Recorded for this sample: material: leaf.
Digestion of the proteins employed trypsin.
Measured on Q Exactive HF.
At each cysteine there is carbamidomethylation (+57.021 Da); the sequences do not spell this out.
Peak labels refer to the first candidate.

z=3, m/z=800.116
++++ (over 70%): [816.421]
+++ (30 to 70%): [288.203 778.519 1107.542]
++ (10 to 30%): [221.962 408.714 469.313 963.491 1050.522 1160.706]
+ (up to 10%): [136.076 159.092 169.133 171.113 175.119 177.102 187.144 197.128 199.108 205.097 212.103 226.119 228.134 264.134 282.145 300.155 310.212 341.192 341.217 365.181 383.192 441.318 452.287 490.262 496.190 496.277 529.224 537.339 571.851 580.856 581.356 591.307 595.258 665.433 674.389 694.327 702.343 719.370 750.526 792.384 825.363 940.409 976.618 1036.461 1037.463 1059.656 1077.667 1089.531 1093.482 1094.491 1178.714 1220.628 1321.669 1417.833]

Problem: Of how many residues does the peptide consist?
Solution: The peptide has 22 residues.

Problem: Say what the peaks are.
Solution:
- 175.12: y1
- 288.20: y2
- 490.26: y4
- 591.31: y5
- 719.37: y6
- 816.42: y7
- 408.71: y7^2
- 963.49: y8
- 1050.52: y9
- 1107.54: y10
- 1220.63: y11
- 1321.67: y12
- 469.31: b4
- 665.43: b6
- 778.52: b7
- 976.62: b9
- 1077.67: b10
- 1178.71: b11
- 702.34: y6-NH3
- 1089.53: y10-H2O
- 452.29: b4-NH3
- 1059.66: b10-H2O
- 1160.71: b11-H2O
- 580.86: b11-H2O^2
- 1417.83: b14-H2O
- 441.32: a4
- 750.53: a7
- 169.13: PV-CO internal
- 171.11: IG internal
- 197.13: PV internal
- 199.11: PT internal
- 226.12: PQ internal
- 228.13: LN internal
- 282.15: PTT-H2O internal
- 300.16: PTT internal
- 310.21: LPV internal
- 341.22: LNL internal
- 529.22: PQTSD internal
- 581.36: b11-H2O^2 isotope

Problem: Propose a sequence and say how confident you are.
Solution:
* KLNLPVLPTTTIGSFPQTSDLR | 99%